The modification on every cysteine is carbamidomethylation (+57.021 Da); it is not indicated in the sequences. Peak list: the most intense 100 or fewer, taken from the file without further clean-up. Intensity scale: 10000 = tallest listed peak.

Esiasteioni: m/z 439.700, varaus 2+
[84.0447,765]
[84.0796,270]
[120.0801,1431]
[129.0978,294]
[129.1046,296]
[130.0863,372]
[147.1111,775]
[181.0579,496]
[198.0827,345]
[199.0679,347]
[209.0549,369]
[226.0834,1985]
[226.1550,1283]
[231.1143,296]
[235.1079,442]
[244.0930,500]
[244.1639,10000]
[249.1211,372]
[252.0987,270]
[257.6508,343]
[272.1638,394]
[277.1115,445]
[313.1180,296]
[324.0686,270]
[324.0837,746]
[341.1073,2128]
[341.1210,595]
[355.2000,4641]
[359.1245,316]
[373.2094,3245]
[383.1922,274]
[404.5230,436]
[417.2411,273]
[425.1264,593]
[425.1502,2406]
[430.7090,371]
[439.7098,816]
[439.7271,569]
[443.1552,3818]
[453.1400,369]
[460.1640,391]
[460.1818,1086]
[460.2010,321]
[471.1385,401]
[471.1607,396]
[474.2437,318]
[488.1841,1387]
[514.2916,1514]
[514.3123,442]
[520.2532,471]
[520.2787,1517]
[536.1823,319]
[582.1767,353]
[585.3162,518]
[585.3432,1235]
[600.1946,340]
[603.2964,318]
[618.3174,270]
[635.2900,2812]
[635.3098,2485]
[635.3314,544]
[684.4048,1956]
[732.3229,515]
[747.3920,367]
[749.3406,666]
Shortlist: {"ENDFEPK": 0.99}
Modifications: none | Formula: C38H55N9O15 | Calculated monoisotopic mass: 877.3818 Da | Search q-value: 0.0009 | From protein: LINE-1 type transposase domain-containing protein 1 (L1TD1, Q5T7N2) | Residues: 269-275 | Species: Homo sapiens | Neutral mass: 877.385 Da
Identified fragments: Imm-E-H2O at 84.0447 | Imm-K-NH3 at 84.0796 | Imm-F at 120.0801 | y1-NH3 at 130.0863 | y1 at 147.1111 | b2-H2O at 226.0834 | y2-H2O at 226.1550 | b2 at 244.0930 | y2 at 244.1639 | b3-H2O at 341.1073 | y3-H2O at 355.2000 | b3 at 359.1245 | y3 at 373.2094 | b4-H2O at 488.1841 | y4 at 520.2787 | y5 at 635.3098 | y6-NH3 at 732.3229 | y6 at 749.3406

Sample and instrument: The sample originates from Homo sapiens. The enzyme used for digestion was trypsin. Instrument: TripleTOF 5600.